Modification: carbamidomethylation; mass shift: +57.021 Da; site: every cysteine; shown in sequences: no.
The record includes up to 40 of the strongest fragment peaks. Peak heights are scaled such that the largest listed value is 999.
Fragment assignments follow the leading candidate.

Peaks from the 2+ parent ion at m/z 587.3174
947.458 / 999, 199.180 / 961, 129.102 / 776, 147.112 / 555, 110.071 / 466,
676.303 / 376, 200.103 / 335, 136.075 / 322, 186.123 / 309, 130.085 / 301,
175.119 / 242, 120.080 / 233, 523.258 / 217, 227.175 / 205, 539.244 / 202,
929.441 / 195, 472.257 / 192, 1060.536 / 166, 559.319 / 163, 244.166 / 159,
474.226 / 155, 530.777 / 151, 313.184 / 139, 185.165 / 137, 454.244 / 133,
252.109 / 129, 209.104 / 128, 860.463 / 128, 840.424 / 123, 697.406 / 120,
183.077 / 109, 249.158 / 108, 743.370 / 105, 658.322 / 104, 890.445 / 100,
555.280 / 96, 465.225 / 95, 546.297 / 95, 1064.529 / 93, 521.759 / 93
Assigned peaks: 147.112 is y1 +K; 539.244 is y4 +NYD; 676.303 is y5 +H; 890.445 is y7 +TL; 947.458 is y8 +G; 474.226 is y8^2; 1060.536 is y9 +I; 530.777 is y9^2; 227.175 is b2 +II; 129.102 is y1-H2O; 130.085 is y1-NH3; 929.441 is y8-H2O; 465.225 is y8-H2O^2; 199.180 is a2; 252.109 is internal HN; 110.071 is imm(H); 136.075 is imm(Y)
Peptide matches:
#1 IIGTLHNYDK: 99%
Elemental formula: C53H84N14O16
Theoretical neutral mass: 1172.6190 Da
Precursor mass error: +1.1 ppm
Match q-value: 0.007
Neutral mass: 1172.620 Da
Order not fixed by the main ion series: T4-L5, N7-D9

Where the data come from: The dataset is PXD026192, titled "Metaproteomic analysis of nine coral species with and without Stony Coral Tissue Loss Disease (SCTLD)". Conditions of this sample: organism: Dichocoenia stokesii; material: coral nubbin (tissue with skeleton). The digesting enzyme was trypsin. Mass spectrometer: Orbitrap Fusion Lumos.